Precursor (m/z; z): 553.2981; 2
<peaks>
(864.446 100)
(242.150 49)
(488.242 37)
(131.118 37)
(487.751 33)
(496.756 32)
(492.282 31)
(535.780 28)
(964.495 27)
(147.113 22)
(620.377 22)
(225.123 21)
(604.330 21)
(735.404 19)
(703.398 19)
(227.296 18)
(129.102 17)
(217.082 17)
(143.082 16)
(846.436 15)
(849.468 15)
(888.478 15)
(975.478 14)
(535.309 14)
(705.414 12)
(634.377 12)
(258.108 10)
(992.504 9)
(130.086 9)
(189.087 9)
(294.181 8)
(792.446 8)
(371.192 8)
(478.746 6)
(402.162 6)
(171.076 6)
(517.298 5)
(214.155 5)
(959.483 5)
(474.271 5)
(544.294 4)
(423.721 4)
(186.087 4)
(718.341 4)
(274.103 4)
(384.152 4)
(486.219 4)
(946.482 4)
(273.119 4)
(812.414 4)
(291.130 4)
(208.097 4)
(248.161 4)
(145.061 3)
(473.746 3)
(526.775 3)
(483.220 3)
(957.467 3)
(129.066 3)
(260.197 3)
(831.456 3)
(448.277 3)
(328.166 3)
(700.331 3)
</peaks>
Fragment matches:
* 864.446 = y(7)
* 242.150 = b(2)
* 488.242 = y(8)-17^2
* 487.751 = y(8)-18^2
* 496.756 = y(8)^2
* 492.282 = y(4)
* 147.113 = y(1)
* 620.377 = y(5)
* 225.123 = b(2)-17
* 735.404 = y(6)
* 129.102 = y(1)-18
* 846.436 = y(7)-18
* 975.478 = y(8)-17
* 258.108 = int QE
* 992.504 = y(8)
* 130.086 = y(1)-17
* 294.181 = y(2)
* 371.192 = b(3)
* 214.155 = a(2)
* 959.483 = b(8)
* 474.271 = y(4)-18
* 544.294 = prec-18^2
* 423.721 = y(7)-18^2
* 486.219 = b(4)
* 812.414 = b(7)
Rank 1: LQEDKPTFK
Assignment confidence: 99%
Molecular formula: C50H80N12O16
Bonds covered: 7 of 8
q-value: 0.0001
Organism: Homo sapiens
Observed mass: 1104.582 Da
Residues the ladder does not order: P6-T7
Apparently also in the isolation window: TDGQVSGEAIK (2+), giving b(2) 217.082, y(2) 260.197, b(3) 274.103, b(4) 402.162, y(5) 517.298, y(6) 604.330, y(7) 703.398, y(8) 831.456, y(9) 888.478

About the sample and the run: Organism: Homo sapiens. Enzyme: trypsin. Run on Orbitrap Exploris 480, fragmented with HCD.